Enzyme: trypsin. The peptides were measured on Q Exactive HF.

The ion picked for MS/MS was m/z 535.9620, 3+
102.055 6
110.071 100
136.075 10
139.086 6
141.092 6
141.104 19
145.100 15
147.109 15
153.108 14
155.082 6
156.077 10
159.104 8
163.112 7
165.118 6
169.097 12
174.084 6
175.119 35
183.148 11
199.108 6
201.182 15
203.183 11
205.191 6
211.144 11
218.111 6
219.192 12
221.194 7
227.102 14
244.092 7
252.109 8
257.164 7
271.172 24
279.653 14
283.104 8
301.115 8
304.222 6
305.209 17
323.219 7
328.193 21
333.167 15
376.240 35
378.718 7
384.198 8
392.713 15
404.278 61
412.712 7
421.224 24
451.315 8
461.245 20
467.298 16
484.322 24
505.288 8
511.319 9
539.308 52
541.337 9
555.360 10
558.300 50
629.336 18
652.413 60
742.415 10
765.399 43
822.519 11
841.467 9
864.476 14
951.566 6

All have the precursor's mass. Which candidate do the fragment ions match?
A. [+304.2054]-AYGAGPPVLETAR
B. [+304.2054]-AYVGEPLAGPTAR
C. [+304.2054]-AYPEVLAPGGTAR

C = [+304.2054]-AYPEVLAPGGTAR.

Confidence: fairly high
Explained peaks: {"175.119": "y1", "461.245": "y5", "558.300": "y6", "279.653": "y6++", "629.336": "y7", "742.415": "y8", "539.308": "b2", "864.476": "b5", "511.319": "a2", "102.055": "imm. E", "136.075": "imm. Y"}
Apparently also in the isolation window: [+304.2054]-VHNEGLPAPIVR, 3+, precursor 535.98. Ions: y4 484.322, b2 541.337, y5 555.360, y6 652.413, y8 822.519, y9 951.566